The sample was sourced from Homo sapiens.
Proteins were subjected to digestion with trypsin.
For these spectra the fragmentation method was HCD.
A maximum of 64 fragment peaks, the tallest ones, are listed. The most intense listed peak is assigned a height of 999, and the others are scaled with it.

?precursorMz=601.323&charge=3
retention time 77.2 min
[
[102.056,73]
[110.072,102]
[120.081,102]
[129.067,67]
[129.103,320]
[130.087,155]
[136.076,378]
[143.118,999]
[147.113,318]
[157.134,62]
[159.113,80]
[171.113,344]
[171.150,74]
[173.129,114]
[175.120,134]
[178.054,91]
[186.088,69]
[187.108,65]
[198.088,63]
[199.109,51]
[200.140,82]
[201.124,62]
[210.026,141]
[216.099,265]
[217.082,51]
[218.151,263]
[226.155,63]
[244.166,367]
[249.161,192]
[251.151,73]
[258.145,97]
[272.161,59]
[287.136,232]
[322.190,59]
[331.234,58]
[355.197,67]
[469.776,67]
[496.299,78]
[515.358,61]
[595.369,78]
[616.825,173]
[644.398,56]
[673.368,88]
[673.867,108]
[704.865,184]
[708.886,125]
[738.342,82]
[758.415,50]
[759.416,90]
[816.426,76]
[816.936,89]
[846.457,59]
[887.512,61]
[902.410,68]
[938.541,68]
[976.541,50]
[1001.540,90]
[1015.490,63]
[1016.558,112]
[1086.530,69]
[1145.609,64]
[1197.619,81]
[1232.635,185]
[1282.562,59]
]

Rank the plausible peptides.
GITNALSEEDKEALIAK, 0.99

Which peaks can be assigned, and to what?
ion	m/z
immonium E	102.056
y1-H2O	129.103
y1-NH3	130.087
a2	143.118
y1	147.113
b2	171.113
internal-NA	186.088
internal-TN-H2O	198.088
y2-H2O	200.140
y2-NH3	201.124
internal-TN	216.099
internal-SE	217.082
y2	218.151
a3	244.166
internal-KE	258.145
b3	272.161
internal-TNA	287.136
y3	331.234
y5	515.358
y11++	616.825
y6	644.398
y12++	673.368
y12++ iso1	673.867
y13++	708.886
y15++	816.426
y8	887.512
y9	1016.558
y10	1145.609
y11	1232.635